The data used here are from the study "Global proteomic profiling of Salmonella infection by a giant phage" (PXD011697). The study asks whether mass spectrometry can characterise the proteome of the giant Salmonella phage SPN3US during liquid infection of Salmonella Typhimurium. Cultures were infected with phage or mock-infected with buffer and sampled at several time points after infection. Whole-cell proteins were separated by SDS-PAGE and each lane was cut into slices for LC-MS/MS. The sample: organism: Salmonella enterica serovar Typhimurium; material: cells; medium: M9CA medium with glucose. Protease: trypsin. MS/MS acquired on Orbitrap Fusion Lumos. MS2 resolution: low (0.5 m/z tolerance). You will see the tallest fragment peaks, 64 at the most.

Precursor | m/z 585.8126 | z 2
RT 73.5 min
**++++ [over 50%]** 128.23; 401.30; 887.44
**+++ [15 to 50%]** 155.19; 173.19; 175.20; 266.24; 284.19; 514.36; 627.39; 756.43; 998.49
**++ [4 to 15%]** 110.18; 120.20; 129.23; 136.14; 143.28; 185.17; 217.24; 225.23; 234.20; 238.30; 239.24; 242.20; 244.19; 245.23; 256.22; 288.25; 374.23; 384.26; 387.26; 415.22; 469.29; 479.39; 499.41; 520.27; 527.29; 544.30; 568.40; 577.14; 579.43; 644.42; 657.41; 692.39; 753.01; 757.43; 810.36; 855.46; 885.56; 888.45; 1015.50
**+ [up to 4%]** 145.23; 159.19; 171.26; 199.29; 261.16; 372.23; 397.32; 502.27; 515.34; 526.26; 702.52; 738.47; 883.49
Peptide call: [Acetyl]-LQMELLPER
Confidence in the match: 0.45
Alternative assignments: [Acetyl]-LQMELIPER (0.45)
I/L variants: identical fragment masses.
Neutral mass: 1169.611 Da
Peak labels for the first candidate: y7 at 887.44, a1 at 128.23, y3 at 401.30, b2 at 284.19, y6 at 756.43, y5 at 627.39, y4 at 514.36, y8-NH3 at 998.49, b2-H2O at 266.24, y1 at 175.20, y8-H2O 2+ at 499.41, y6 isotope at 757.43, y3-NH3 at 384.26, b4 at 544.30, a2 at 256.22, y8 at 1015.50, y7 isotope at 888.45, b3 at 415.22, a3 at 387.26, b4-NH3 at 527.29, b5 at 657.41, y4 isotope at 515.34, y6-H2O at 738.47, b3-H2O at 397.32, b4-H2O at 526.26